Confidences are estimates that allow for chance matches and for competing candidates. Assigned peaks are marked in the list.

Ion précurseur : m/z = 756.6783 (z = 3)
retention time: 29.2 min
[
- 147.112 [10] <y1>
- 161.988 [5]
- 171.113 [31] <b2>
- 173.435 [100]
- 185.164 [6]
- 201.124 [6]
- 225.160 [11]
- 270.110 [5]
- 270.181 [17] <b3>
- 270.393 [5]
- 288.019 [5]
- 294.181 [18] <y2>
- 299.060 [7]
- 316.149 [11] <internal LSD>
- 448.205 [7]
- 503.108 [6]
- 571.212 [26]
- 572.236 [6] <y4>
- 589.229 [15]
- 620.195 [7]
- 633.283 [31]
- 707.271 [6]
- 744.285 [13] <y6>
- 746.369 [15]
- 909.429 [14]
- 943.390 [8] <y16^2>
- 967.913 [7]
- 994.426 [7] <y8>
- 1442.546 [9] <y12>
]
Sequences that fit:
1. VAVLSDIQGM[Oxidation]EDHLGDM[Dioxidation]DFK, probability 35%
Precursor neutral mass: 2267.013 Da

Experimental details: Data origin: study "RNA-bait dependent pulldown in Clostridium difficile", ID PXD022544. Organism(s): Clostridioides difficile 630. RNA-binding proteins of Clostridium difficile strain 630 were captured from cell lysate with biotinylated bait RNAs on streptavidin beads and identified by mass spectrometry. Sample details: strain: 630; material: cell lysate; extract: RNA-bait pull-down eluate (streptavidin beads). Digestion of the proteins employed trypsin. Fragmentation by HCD; spectra measured on Orbitrap Fusion.